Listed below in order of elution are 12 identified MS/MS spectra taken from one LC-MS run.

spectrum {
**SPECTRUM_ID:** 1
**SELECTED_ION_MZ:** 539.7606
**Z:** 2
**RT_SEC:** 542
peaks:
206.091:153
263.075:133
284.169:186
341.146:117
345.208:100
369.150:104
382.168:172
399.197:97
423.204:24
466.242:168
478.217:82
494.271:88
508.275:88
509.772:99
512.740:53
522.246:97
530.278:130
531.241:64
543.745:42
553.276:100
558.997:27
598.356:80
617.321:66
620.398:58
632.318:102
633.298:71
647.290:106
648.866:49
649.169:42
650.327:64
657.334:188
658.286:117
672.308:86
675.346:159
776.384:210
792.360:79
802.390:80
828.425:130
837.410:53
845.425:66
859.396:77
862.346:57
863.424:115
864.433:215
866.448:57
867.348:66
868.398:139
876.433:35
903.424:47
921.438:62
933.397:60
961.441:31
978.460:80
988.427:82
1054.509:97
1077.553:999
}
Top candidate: TNSTYLDHK [0.99]
Bonds covered: 5 of 8; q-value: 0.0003; Order not shown by the fragments: T1-N2, Y5-L6, H8-K9
Annotated peaks:
- y2, 284.169
- y3-NH3, 382.168
- y3, 399.197
- y7-H2O++, 423.204
- y4-H2O, 494.271
- precursor-NH3++, 531.241
- y5-H2O, 657.334
- y5, 675.346
- y6, 776.384
- y7-H2O, 845.425
- y7, 863.424

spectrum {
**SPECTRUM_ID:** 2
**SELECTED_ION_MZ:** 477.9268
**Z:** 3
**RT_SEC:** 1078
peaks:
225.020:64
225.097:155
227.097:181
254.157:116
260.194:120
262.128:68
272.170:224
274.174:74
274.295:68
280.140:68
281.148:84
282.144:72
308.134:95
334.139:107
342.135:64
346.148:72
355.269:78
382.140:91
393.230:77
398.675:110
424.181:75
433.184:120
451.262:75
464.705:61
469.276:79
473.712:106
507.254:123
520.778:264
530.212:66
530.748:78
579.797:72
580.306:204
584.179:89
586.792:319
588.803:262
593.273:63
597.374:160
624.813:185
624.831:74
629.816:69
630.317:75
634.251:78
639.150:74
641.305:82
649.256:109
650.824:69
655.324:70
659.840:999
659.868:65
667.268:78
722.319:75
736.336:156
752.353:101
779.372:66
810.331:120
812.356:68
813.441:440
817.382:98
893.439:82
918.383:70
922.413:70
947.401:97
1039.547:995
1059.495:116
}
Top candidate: IAAHPESESHILK [0.99]
Bonds covered: 8 of 12; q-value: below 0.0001; Order not shown by the fragments: P5-E6, S7-E8, L12-K13
Annotated peaks:
- internal-SH, 225.097
- y2, 260.194
- internal-AAH, 280.140
- y3-H2O, 355.269
- b4, 393.230
- internal-PESES, 530.212
- y10-H2O++, 579.797
- b11++, 586.792
- y10++, 588.803
- y5, 597.374
- y12-H2O++, 650.824
- y12++, 659.840
- internal-PESESH, 667.268
- y7, 813.441
- b8-H2O, 817.382
- b9, 922.413
- y9, 1039.547
- b10, 1059.495

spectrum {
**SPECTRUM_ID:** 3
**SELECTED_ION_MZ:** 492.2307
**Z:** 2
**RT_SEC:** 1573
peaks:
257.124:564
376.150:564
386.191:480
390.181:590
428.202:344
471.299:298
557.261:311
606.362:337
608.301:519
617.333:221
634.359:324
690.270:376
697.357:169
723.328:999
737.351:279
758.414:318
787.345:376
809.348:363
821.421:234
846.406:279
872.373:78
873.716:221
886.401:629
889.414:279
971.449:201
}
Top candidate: LM[+15.9949]DDAQFK [0.90]
Bonds covered: 3 of 7; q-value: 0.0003; Order not shown by the fragments: L1-M2, D4-Q6, F7-K8
Annotated peaks:
- b3, 376.150
- y5, 608.301
- b6, 690.270
- y6, 723.328

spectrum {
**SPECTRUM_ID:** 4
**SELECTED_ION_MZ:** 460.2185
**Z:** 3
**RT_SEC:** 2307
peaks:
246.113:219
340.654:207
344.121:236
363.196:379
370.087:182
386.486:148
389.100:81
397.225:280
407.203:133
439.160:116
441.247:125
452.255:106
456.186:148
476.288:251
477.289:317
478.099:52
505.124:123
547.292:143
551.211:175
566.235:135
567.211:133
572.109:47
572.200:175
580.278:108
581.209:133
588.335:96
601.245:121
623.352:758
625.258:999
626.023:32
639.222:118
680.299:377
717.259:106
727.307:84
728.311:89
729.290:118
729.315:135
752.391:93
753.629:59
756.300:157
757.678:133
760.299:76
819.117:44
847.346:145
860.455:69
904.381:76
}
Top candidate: SVHEDGMFLTSR [0.90]
Bonds covered: 4 of 11; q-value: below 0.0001; Order not shown by the fragments: S1-G6, T10-R12
Annotated peaks:
- y3, 363.196
- internal-HEDG, 439.160
- y4, 476.288
- y5, 623.352
- b6, 625.258
- b7, 756.300

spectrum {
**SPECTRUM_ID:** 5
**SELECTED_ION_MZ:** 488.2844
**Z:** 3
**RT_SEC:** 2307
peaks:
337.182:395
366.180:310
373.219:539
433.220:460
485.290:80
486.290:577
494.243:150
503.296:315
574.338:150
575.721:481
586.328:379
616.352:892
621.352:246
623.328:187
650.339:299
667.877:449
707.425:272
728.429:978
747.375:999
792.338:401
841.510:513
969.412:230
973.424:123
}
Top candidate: KVEHQIIELPTR [0.90]
Bonds covered: 5 of 11; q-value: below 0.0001; Order not shown by the fragments: V2-H4, I7-L9, P10-R12
Annotated peaks:
- y3, 373.219
- y8++, 485.290
- y11++, 667.877
- y6, 728.429
- y7, 841.510

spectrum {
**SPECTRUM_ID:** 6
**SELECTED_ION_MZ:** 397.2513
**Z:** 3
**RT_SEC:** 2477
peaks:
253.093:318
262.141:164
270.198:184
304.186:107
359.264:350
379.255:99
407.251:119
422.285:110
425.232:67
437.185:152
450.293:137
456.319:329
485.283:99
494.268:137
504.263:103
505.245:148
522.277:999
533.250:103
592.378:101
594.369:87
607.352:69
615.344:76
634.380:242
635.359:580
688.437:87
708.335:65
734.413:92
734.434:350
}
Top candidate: IRHDLVPVLK [0.99]
Bonds covered: 5 of 9; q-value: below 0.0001; Order not shown by the fragments: I1-H3, V8-K10
Annotated peaks:
- internal-HD, 253.093
- y3, 359.264
- a3, 379.255
- b3, 407.251
- y4, 456.319
- b4-H2O, 504.263
- b4-NH3, 505.245
- b4, 522.277
- b5, 635.359
- b6, 734.434

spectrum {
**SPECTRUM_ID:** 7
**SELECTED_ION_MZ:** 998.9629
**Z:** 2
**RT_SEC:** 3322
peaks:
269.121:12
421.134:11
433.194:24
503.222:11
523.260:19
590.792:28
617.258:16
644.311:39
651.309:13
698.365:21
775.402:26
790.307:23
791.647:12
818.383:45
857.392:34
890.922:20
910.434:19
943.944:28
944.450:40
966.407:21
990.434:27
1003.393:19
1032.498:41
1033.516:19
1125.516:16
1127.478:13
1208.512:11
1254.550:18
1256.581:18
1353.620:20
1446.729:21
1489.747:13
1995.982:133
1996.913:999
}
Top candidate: SEWQLVESEENFKDEK [0.90]
Bonds covered: 4 of 15; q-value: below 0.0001; Order not shown by the fragments: S1-E2, W3-L5, S8-K16
Annotated peaks:
- b5, 644.311
- y14++, 890.922
- precursor-NH3++, 990.434
- y9, 1125.516
- y10, 1254.550
- y11, 1353.620
- precursor, 1996.913

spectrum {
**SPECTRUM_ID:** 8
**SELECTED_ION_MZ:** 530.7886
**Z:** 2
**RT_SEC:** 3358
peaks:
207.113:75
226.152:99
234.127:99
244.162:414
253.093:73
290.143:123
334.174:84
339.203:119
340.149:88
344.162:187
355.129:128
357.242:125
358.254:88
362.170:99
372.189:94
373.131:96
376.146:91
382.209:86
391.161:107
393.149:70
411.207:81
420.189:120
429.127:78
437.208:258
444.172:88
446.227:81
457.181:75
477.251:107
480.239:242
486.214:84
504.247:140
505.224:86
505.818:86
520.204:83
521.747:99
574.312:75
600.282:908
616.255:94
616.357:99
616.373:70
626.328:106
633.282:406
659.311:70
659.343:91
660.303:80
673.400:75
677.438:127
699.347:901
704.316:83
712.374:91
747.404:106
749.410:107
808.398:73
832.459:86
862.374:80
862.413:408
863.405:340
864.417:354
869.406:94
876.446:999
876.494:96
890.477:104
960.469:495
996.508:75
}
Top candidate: ALEDQFLPK [0.90]
Bonds covered: 4 of 8; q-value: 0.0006; Order not shown by the fragments: A1-L2, D4-F6, P8-K9
Annotated peaks:
- y2, 244.162
- b6, 704.316
- y6, 747.404
- y7, 876.446
Probable co-eluting peptide: TPYVYFDR [z=2] - b3 362.170, y4 600.282, y5 699.347, y6 862.413

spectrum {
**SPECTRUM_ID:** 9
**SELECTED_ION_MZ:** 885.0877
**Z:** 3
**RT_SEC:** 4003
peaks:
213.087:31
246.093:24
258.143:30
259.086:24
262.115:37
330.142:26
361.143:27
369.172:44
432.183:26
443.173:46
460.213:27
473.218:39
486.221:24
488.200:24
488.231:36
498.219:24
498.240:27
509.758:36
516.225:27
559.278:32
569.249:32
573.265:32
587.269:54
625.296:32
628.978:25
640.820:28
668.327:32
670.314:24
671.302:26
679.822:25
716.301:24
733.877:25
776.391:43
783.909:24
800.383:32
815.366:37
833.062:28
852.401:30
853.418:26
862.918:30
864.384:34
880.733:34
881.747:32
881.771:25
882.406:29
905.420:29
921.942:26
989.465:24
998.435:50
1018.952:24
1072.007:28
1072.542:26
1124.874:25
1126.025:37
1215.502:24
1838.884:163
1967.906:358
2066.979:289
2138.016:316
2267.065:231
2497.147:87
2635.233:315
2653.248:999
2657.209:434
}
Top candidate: VGTEEAVENC[+57.0215]VSVFNIESDDVKGR [0.90]
Bonds covered: 11 of 23; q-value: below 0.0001; Order not shown by the fragments: V1-G2, C10-N15, S18-R24
Annotated peaks:
- b3, 258.143
- b4-H2O, 369.172
- a5, 488.231
- b5-H2O, 498.219
- y9++, 509.758
- b5, 516.225
- b6-H2O, 569.249
- b6, 587.269
- b7-H2O, 668.327
- y7, 776.391
- b8, 815.366
- y15++, 862.918
- y8, 905.420
- y16, 1838.884
- y17, 1967.906
- y18, 2066.979
- y19, 2138.016
- y20, 2267.065
- y22, 2497.147
- precursor, 2653.248

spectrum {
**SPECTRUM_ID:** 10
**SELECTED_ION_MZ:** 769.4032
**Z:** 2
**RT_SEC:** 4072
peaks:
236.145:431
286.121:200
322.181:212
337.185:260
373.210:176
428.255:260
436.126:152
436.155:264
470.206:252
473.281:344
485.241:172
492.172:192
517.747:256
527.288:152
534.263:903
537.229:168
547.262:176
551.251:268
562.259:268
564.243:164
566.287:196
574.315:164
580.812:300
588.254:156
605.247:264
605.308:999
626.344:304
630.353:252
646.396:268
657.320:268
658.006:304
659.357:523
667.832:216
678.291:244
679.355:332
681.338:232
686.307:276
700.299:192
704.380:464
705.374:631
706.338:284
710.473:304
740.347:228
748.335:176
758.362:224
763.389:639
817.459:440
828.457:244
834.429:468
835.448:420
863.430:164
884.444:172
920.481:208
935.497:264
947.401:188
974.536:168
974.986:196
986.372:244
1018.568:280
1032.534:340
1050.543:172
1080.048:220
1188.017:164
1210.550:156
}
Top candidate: YVSNSGLIVAPDFR [0.90]
Bonds covered: 5 of 13; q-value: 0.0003; Order not shown by the fragments: Y1-S5, G6-L7, P11-R14
Annotated peaks:
- a3, 322.181
- y4, 534.263
- b5, 551.251
- y5, 605.308
- y13-NH3++, 679.355
- y6, 704.380
- y7, 817.459
- b8, 834.429

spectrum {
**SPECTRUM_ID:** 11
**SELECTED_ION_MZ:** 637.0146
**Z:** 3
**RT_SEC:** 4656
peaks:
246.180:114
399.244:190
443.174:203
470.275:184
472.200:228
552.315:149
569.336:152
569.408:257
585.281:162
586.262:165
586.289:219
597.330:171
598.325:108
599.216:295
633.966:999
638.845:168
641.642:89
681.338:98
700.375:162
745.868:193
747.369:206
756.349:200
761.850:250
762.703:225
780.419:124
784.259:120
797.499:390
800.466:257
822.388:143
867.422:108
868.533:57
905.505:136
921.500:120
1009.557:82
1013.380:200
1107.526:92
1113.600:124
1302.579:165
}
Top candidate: DIENIIVDEAGGNPILVK [0.90]
Bonds covered: 6 of 17; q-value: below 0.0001; Order not shown by the fragments: D1-N4, I6-E9, G11-N13, P14-L16, V17-K18
Annotated peaks:
- y2, 246.180
- y8++, 399.244
- b4, 472.200
- y5, 569.408
- b5, 585.281
- y12-H2O++, 597.330
- b6-NH3, 681.338
- b7-NH3, 780.419
- y8, 797.499
- y9, 868.533

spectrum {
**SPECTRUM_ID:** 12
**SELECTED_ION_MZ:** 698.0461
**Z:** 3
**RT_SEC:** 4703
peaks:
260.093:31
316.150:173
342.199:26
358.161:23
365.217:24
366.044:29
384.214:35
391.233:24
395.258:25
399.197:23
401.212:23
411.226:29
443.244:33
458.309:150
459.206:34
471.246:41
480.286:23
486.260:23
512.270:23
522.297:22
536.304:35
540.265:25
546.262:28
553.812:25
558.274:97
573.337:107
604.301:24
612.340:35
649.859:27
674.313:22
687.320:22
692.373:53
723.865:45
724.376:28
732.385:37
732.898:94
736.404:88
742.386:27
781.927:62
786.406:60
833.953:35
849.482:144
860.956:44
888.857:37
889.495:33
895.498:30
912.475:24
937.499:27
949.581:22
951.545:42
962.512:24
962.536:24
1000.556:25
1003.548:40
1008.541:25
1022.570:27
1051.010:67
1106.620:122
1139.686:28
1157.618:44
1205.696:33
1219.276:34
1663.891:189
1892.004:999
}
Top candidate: SIDLTVEEVKELYDLGIR [0.99]
Bonds covered: 11 of 17; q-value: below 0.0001; Order not shown by the fragments: S1-I2, K10-E11, L15-R18
Annotated peaks:
- b3, 316.150
- internal-VEE, 358.161
- b4-H2O, 411.226
- y4, 458.309
- internal-TVEE, 459.206
- internal-EEVK, 486.260
- b5-H2O, 512.270
- y9++, 553.812
- y5, 573.337
- precursor-NH3+++, 692.373
- y12++, 732.385
- y6, 736.404
- y13++, 781.927
- y7, 849.482
- y16-H2O++, 937.499
- y9, 1106.620
- y10, 1205.696
- y14, 1663.891
- y16, 1892.004

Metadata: The sample was taken from Flavobacterium johnsoniae. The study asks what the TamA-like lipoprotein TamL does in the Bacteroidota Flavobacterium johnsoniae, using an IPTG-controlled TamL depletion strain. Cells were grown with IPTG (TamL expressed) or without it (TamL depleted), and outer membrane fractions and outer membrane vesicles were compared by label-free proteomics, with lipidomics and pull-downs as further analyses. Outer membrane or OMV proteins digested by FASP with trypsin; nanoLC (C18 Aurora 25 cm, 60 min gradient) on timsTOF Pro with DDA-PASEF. Experimental condition: medium: CYE medium. Digest: trypsin. Instrument of acquisition: timsTOF Pro.